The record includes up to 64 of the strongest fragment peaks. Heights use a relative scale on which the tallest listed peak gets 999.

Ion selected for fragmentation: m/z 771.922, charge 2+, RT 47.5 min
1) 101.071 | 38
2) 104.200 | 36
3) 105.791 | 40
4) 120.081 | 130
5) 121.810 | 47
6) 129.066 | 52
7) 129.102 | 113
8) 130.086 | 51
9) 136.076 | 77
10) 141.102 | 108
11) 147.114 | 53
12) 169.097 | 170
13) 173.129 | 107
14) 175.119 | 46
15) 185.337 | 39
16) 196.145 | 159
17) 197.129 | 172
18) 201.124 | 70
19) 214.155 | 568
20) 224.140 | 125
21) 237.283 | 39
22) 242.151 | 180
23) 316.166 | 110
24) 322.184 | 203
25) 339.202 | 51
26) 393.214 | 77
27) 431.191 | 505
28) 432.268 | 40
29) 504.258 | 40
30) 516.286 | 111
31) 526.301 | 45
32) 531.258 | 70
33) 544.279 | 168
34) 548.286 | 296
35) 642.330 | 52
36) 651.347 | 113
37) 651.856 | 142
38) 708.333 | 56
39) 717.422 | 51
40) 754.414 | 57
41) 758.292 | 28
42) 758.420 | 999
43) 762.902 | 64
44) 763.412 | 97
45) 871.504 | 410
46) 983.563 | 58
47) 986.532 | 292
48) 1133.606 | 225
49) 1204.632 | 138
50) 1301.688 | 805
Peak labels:
175.12: y1+
322.18: y2+
548.29: y4+
758.42: y6+
871.50: y7+
986.53: y8+
1133.61: y9+
1204.63: y10+
1301.69: y11+
651.35: y11++
242.15: b2+
339.20: b3+
531.26: y4-NH3+
224.14: b2-H2O+
393.21: b4-NH3+
101.07: a1+
214.16: a2+
763.41: precursor-NH3++
141.10: internal-PA-CO
169.10: internal-PA
316.17: internal-PAF
431.19: internal-PAFD
544.28: internal-PAFDL
120.08: imm(F)
Putative peptide: QLPAFDLPIPEFR
Assignment confidence: confident
Bonds covered: 9 of 12
Protein match: Helix-turn-helix domain protein (Celly_2786, F0RB26)
Residues: 119-131
Taxon: Cellulophaga lytica
Measured neutral mass: 1541.829 Da
Order taken from the database: Q1-L2, P8-I9, P10-E11

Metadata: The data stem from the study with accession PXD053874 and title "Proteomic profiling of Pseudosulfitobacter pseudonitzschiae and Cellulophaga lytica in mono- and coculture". Species in the dataset: Cellulophaga lytica and Pseudosulfitobacter pseudonitzschiae. Experimental condition: material: cells from agar colonies; medium: RMAR agar (1.2% agar). For digestion, trypsin was used. Mass spectrometer: Orbitrap Exploris 480. Fragmentation method: HCD.